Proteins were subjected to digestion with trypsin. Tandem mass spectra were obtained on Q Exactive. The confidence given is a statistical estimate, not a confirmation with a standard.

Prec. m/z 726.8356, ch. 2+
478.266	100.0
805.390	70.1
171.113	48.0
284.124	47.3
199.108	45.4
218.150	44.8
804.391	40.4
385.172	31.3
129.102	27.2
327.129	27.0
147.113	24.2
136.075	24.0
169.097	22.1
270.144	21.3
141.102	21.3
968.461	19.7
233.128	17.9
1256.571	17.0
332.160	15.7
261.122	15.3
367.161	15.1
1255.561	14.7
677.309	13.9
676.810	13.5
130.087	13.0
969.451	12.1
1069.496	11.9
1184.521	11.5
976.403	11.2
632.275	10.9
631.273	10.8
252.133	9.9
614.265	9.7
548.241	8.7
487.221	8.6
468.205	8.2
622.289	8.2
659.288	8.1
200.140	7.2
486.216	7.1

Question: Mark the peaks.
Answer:
mz,ion
478.266,y4
171.113,a2
284.124,int PAD
199.108,b2
218.150,y2
804.391,y7
385.172,b4
129.102,y1-H2O
327.129,int PND
147.113,y1
136.075,imm Y
169.097,int PA
270.144,b3
141.102,int PA-CO
233.128,int YP-CO
332.160,int PYA
261.122,int YP
367.161,b4-H2O
130.087,y1-NH3
631.273,b6-H2O
252.133,b3-H2O
468.205,b5-H2O
200.140,y2-H2O
486.216,b5

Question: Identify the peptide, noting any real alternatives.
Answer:
1. TPADTYPNDPYAK: 99%

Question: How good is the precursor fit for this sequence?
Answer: The error is -0.2 ppm, given a calculated m/z of 726.8357.